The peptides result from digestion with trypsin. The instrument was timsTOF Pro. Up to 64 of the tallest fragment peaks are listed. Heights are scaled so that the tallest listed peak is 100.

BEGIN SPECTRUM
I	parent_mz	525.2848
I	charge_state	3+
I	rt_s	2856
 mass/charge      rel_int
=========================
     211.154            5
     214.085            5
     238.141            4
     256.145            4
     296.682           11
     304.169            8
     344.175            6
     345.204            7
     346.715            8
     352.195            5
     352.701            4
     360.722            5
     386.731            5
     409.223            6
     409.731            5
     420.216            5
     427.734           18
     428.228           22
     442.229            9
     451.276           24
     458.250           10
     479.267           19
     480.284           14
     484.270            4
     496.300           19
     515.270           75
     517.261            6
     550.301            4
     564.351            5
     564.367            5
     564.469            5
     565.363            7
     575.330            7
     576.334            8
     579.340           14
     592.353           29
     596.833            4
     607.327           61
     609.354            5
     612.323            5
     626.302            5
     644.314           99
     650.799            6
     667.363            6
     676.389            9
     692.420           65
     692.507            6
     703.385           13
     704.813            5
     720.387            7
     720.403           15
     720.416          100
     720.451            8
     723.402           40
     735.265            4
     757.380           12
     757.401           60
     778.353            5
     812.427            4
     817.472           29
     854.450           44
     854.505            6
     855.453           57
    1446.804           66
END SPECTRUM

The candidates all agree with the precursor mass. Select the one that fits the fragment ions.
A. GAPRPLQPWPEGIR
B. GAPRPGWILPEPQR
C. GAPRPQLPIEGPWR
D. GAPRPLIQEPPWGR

Result: C, GAPRPQLPIEGPWR.

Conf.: 0.99
Marked peaks:
* 304.17 = b6++
* 344.18 = y2-NH3+
* 352.20 = b7-NH3++
* 427.73 = y7++
* 451.28 = a5+
* 458.25 = y3+
* 479.27 = b5+
* 484.27 = y8++
* 515.27 = y4+
* 550.30 = b11-NH3++
* 592.35 = internal PRPQL
* 596.83 = y10++
* 607.33 = b6+
* 626.30 = y5-H2O+
* 644.31 = y5+
* 692.42 = a7+
* 703.39 = b7-NH3+
* 720.42 = b7+
* 723.40 = y12++
* 757.40 = y6+
* 817.47 = b8+
* 854.45 = y7+